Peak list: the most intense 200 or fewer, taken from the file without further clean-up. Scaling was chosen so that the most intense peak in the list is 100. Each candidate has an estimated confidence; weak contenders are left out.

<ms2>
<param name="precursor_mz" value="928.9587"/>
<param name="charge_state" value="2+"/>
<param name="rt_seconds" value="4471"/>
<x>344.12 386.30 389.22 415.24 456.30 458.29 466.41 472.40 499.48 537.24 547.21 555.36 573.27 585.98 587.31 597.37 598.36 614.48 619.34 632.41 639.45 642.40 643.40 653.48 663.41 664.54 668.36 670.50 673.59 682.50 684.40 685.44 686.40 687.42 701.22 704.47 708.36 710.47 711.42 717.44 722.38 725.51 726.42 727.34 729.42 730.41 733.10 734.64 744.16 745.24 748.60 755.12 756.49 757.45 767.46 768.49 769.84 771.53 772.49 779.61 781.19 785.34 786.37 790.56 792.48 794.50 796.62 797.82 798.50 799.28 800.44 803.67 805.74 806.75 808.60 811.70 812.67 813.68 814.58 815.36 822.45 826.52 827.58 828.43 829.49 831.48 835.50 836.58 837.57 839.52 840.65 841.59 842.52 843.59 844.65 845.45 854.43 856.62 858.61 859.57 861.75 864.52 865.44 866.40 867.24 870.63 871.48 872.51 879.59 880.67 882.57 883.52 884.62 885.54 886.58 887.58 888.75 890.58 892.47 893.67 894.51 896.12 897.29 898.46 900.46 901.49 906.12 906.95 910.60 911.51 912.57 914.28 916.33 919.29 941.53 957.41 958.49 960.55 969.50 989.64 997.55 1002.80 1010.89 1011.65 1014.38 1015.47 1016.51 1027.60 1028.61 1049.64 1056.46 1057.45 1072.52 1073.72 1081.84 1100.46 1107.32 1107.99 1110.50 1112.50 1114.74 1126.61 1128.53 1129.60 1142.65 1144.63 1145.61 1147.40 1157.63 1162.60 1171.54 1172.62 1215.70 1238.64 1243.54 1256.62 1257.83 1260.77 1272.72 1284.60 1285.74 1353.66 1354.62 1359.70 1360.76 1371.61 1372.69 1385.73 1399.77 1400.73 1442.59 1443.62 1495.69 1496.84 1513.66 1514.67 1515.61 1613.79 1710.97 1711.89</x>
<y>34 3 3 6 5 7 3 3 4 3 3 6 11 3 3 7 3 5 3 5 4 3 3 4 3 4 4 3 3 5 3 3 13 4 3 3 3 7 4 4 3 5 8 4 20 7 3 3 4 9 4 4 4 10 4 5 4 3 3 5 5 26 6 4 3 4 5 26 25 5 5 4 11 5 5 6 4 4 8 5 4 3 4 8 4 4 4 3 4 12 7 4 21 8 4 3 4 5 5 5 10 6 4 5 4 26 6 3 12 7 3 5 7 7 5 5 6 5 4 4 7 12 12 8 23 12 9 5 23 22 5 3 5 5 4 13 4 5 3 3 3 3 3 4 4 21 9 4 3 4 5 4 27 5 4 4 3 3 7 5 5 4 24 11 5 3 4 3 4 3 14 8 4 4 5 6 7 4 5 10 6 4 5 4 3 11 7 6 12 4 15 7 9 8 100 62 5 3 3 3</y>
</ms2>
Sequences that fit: {"KDVDDLVDDIKDAAPEV": "confident"}
Formula: C79H129N19O32
Calculated monoisotopic mass: 1855.9051 Da
Error: -1.2 ppm
Backbone bonds with an ion: 14 of 16
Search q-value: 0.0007
Precursor neutral mass: 1855.903 Da
Assigned peaks: 344.12 (y3), 415.24 (y4), 458.29 (b4), 573.27 (b5), 668.36 (b6-H2O), 686.40 (b6), 687.42 (b6 iso1), 729.42 (y7), 730.41 (y7 iso1), 757.45 (a7 or b14++), 767.46 (b7-H2O), 785.34 (b7), 786.37 (b7 iso1), 798.50 (y15-H2O++), 842.52 (y8), 843.59 (y8 iso1), 870.63 (b16++), 900.46 (b8), 901.49 (b8 iso1), 957.41 (y9), 958.49 (y9 iso1), 1015.47 (b9), 1016.51 (b9 iso1), 1072.52 (y10), 1073.72 (y10 iso1), 1110.50 (b10-H2O), 1128.53 (b10), 1129.60 (b10 iso1), 1171.54 (y11), 1172.62 (y11 iso1), 1238.64 (b11-H2O), 1256.62 (b11), 1284.60 (y12), 1285.74 (y12 iso1), 1353.66 (b12-H2O), 1354.62 (b12-NH3), 1371.61 (b12), 1372.69 (b12 iso1), 1399.77 (y13), 1400.73 (y13 iso1), 1442.59 (b13), 1443.62 (b13 iso1), 1495.69 (b14-H2O), 1496.84 (b14-H2O iso1), 1513.66 (b14), 1514.67 (y14), 1515.61 (y14 iso1), 1613.79 (y15)

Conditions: Digestion was done with trypsin. Instrument: LTQ Orbitrap Velos (fragmentation by CID). Low-resolution MS/MS; allow 0.5 m/z on fragment masses.